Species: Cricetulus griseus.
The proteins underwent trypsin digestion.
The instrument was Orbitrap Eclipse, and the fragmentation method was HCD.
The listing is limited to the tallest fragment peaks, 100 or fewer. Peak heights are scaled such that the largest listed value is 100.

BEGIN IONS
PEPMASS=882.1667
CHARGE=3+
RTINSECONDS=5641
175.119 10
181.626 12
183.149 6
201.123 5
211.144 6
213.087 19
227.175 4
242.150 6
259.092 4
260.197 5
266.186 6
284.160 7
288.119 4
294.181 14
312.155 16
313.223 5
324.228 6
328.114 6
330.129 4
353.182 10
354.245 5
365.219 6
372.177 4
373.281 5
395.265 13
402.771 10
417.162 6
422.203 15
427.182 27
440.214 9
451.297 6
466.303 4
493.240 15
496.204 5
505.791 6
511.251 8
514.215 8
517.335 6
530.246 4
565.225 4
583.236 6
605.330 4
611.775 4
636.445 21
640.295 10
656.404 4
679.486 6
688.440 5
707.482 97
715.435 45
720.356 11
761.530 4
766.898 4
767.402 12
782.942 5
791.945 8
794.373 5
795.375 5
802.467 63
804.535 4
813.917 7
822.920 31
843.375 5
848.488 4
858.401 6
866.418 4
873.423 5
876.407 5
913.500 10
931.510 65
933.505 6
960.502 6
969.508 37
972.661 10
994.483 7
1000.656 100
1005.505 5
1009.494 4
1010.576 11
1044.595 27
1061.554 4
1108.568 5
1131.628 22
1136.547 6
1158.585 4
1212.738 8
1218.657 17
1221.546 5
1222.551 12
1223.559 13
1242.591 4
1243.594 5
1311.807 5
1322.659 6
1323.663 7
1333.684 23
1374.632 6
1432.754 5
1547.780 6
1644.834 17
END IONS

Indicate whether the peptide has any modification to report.
Nope.

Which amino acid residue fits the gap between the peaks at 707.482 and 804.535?
The distance between the peaks is 97.053, which fits the residue mass of proline (P), 97.053.

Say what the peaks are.
ion	m/z
y2 +LK	260.20
y3 +L	373.28
y5 +GS	517.34
y7 +PT	715.44
y8 +S	802.47
y9 +E	931.51
y10 +L	1044.60
y11 +S	1131.63
y12 +S	1218.66
y13 +D	1333.68
y14 +V	1432.75
y15 +D	1547.78
y16 +P	1644.83
y16(2+)	822.92
y19(2+) +PPV	969.51
b3 +KLA	313.22
b6 +PLL	636.45
b7 +A	707.48
b7(2+)	354.25
b8 +P	804.54
b8(2+)	402.77
b9(2+) +P	451.30
b10 +V	1000.66
b12 +PD	1212.74
b13 +V	1311.81
b13(2+)	656.40
y9-H2O	913.50
y16-H2O(2+)	813.92
y19-H2O(2+)	960.50
b16-H2O(2+)	791.95
b17-H2O(2+)	848.49
a7	679.49
a10	972.66
PL-CO internal	183.15
SL internal	201.12
PL internal	211.14
PD internal	213.09
LL internal	227.18
PPV internal	294.18
VPD internal	312.16
PLL internal	324.23
DVD internal	330.13
APPV internal	365.22
LAPL internal	395.27
DVDS internal	417.16
PDVD internal	427.18
PDVDS internal	514.22
PPVPDV internal	605.33

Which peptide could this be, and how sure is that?
KLAPLLAPPVPDVDSSLESPTGSLLK [99%]

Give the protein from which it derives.
L-methionine (R)-S-oxide reductase (H671_1g1820, A0A061IQZ3), residues 206 to 231 (not unique: other genes encoding it, 3).

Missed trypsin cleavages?
1 altogether: after K1.

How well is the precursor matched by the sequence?
Calculated m/z 882.1651 implies an error of +1.8 ppm.